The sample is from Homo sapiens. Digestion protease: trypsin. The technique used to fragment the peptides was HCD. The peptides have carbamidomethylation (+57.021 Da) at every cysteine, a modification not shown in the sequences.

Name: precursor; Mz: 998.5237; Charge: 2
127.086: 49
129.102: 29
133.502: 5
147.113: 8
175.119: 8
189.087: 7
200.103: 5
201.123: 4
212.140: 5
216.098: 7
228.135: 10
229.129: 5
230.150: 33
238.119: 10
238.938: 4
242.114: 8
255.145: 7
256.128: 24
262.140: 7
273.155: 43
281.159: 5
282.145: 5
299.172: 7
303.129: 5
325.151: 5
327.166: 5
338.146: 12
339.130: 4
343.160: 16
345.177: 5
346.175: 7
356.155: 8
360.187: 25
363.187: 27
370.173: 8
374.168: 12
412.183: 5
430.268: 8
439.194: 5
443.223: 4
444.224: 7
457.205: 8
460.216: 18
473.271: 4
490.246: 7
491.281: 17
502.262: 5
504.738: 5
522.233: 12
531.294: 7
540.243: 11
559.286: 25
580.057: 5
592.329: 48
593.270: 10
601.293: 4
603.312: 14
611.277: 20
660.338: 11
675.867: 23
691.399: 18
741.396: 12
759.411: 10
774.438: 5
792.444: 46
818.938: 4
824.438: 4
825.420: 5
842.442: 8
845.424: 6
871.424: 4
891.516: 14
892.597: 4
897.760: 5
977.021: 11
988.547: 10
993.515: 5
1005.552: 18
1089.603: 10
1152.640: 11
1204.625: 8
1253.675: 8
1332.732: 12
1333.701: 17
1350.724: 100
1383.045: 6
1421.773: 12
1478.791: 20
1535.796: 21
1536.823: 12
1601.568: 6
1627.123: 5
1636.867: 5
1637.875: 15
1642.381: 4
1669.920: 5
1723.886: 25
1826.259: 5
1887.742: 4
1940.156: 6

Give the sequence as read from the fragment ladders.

The neutral mass calculated from the precursor m/z 998.5237 and charge 2+ is 1995.033 Da.

y ions in order from the C-terminus, measured from water plus a proton (19.018):
y1 147.113: +128.095 = K
y2 262.140: +115.027 = D
y3 363.187: +101.047 = T
y4 491.281: +128.094 = K
y5 592.329: +101.048 = T
y6 691.399: +99.070 = V
y7 792.444: +101.045 = T
y8 891.516: +99.072 = V
y9 1005.552: +114.036 = N
y10 1152.640: +147.088 = F
y11 1253.675: +101.035 = T
y12 1350.724: +97.049 = P
y13 1421.773: +71.049 = A
y14 1478.791: +57.018 = G
y15 1535.796: +57.005 = G
y17 1723.886: +188.090 = a gap that fits S + T (order open)
Delta (MH+ - last y): 272.15 = a gap of unknown composition

b ions read from the N-terminal end; the starting point is a proton (1.007):
b 273.155: +272.148 = a gap of unknown composition
b 360.187: +87.032 = S

Given the precursor mass, the b ion at 360.187 and the y ion at 1535.796 break bonds that are 101.06 apart: T

These steps get as far as {272.148}STGGAPTFNVTVTKTDK, leaving the gaps open.

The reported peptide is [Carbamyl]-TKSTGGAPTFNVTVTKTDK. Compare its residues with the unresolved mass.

Gap 272.148 -> [Carbamyl]-TK (272.148)
Its calculated mass is 1995.027 Da, and the precursor gives 1995.033.

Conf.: very strong, 98%
Peak annotations:
1350.72 y12
592.33 y5
792.44 y7
273.16 b2
230.15 int(TK)
129.10 y1-18
363.19 y3
559.29 int(PTFNV)
1723.89 y17
360.19 b3
256.13 b2-17
675.87 y12(2+)
1535.80 y15
1478.79 y14
1005.55 y9
691.40 y6
460.22 int(PTFN)
1333.70 y12-17
491.28 y4
343.16 b3-17
891.52 y8
1421.77 y13
1332.73 y12-18
1152.64 y10
660.34 int(PTFNVT)
759.41 y15-18(2+)
147.11 y1
1253.68 y11
430.27 int(TVTK)
346.18 int(PTF)
262.14 y2
189.09 int(ST)
255.15 b2-18
216.10 int(TGG)
303.13 int(STGG)
212.14 int(TK-18)
1636.87 y16
345.18 y3-18
327.17 int(GAPT)
774.44 y7-18
443.22 b4-18
818.94 y16(2+)
473.27 y4-18
201.12 int(VT)